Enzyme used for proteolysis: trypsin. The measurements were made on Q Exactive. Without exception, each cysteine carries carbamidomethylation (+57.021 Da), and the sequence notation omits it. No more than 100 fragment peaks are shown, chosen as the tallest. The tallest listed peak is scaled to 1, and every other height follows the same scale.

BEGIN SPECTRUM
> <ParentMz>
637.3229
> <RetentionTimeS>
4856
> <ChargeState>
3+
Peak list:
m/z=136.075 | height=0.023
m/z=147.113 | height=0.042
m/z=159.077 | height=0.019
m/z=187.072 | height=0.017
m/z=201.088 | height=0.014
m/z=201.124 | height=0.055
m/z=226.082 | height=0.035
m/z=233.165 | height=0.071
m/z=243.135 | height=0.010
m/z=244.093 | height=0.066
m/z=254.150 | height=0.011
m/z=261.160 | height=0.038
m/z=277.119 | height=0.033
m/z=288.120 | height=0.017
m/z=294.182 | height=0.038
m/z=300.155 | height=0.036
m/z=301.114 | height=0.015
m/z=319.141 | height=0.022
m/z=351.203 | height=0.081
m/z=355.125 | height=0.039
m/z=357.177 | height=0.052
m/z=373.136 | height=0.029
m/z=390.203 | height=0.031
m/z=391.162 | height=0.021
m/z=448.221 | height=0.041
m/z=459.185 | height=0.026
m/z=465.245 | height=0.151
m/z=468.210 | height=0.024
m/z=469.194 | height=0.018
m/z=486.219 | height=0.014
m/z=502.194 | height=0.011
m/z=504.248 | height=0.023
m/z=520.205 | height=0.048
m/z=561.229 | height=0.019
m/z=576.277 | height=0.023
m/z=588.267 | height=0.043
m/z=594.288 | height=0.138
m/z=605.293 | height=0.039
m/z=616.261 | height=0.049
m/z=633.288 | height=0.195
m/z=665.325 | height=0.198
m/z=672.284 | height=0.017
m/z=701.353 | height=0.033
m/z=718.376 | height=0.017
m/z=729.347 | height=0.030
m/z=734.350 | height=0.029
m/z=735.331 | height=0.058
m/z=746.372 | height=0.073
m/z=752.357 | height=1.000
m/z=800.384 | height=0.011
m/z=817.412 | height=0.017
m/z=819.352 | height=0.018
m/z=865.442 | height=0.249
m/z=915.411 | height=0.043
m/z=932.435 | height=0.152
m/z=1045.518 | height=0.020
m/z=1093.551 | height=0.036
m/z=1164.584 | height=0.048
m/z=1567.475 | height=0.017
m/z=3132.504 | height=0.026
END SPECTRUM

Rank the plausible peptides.
- LFENEIADLISAENGFK, 0.99

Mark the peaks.
752.357 = y7 | 865.442 = y8 | 665.325 = y6 | 633.288 = b5 | 932.435 = b8 | 465.245 = y4 | 594.288 = y5 | 351.203 = y3 | 746.372 = b6 | 233.165 = a2 | 244.093 = int. EN | 735.331 = y7-NH3 | 201.124 = int. IS | 357.177 = int. NEI | 616.261 = b5-NH3 | 520.205 = int. FENE | 1164.584 = y11 | 915.411 = b8-NH3 | 147.113 = y1 | 448.221 = y4-NH3 | 605.293 = a5 | 355.125 = int. ENE-H2O | 261.160 = b2 | 294.182 = y2 | 1093.551 = y10 | 300.155 = int. IAD | 226.082 = int. EN-H2O | 277.119 = int. FE | 390.203 = b3 | 729.347 = b6-NH3 | 373.136 = int. ENE | 734.350 = y7-H2O | 576.277 = y5-H2O | 504.248 = b4 | 319.141 = int. NGF | 391.162 = int. FEN | 1045.518 = b9 | 159.077 = int. SA | 288.120 = int. SAE | 187.072 = int. AD | 817.412 = b7 | 718.376 = a6 | 301.114 = int. ENG | 486.219 = int. ENEI | 201.088 = int. AE | 800.384 = b7-NH3 | 243.135 = int. EI

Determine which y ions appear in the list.
y1, y2, y3, y4, y5, y6, y7, y8, y10 and y11.

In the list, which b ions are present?
b2, b3, b4, b5, b6, b7, b8 and b9.